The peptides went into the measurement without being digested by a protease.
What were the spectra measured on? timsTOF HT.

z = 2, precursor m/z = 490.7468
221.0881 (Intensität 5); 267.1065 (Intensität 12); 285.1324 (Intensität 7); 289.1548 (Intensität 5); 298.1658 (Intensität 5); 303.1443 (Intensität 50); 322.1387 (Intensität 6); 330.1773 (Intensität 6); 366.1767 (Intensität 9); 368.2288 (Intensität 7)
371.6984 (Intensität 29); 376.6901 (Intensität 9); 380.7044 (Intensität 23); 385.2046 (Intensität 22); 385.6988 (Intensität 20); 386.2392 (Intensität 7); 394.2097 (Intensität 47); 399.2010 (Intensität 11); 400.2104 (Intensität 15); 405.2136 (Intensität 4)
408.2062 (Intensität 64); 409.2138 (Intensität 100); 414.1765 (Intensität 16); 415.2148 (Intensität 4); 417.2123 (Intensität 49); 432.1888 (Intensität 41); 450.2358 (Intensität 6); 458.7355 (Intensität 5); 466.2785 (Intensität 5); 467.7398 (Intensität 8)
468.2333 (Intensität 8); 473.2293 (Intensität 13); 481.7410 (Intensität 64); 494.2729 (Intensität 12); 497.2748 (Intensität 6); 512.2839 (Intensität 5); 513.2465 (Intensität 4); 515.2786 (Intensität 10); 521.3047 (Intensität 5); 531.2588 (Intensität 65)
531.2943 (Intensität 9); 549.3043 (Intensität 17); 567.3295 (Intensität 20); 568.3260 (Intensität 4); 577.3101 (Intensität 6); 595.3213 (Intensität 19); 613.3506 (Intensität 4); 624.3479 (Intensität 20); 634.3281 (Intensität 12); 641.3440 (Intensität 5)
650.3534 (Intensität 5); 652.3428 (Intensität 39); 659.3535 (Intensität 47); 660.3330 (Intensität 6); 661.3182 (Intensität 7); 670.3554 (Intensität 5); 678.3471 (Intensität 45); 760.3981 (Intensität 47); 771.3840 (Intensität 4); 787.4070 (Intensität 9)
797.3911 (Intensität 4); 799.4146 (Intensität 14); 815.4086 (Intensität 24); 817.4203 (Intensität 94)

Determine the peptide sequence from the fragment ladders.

With a charge of 2+, the precursor at m/z 490.7468 amounts to 979.479 Da as a neutral molecule.

Stepping through the y ions from the C-terminus, beginning from water plus a proton (19.018):
y2 303.1443: +284.1265 = possibly F + H
y3 432.1888: +129.0445 = E
y4 531.2588: +99.0700 = V
y5 659.3535: +128.0947 = K
y6 760.3981: +101.0446 = T
y7 817.4203: +57.0222 = G
Delta (MH+ - last y): 163.07 = Y

Beginning at a proton (1.007), read the b ions from the N-terminus:
b2 221.0881: +220.0808 = possibly G + Y
b3 322.1387: +101.0506 = T
b4 450.2358: +128.0971 = K
b5 549.3043: +99.0685 = V
b6 678.3471: +129.0428 = E
b7 815.4086: +137.0615 = H
Interval from the last b ion to the full peptide (MH+ less H2O): 147.07 = F

Assigned peptide YGTKVEHF, theoretical mass 979.476 Da.

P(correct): 0.99
Peak labels: 221.0881: b2, 285.1324: y2-H2O, 303.1443: y2, 322.1387: b3, 330.1773: y5++, 366.1767: internal-VEH, 371.6984: y6-H2O++, 380.7044: y6++, 386.2392: internal-GTKV, 399.2010: b7-H2O++, 400.2104: y7-H2O++, 408.2062: b7++, 409.2138: y7++, 414.1765: y3-H2O, 432.1888: y3, 450.2358: b4, 481.7410: parent-H2O++, 494.2729: internal-KVEH, 513.2465: y4-H2O, 531.2588: y4, 531.2943: b5-H2O, 549.3043: b5, 641.3440: y5-H2O, 650.3534: a6, 659.3535: y5, 660.3330: b6-H2O, 661.3182: b6-NH3, 678.3471: b6, 760.3981: y6, 787.4070: a7, 797.3911: b7-H2O, 799.4146: y7-H2O, 815.4086: b7, 817.4203: y7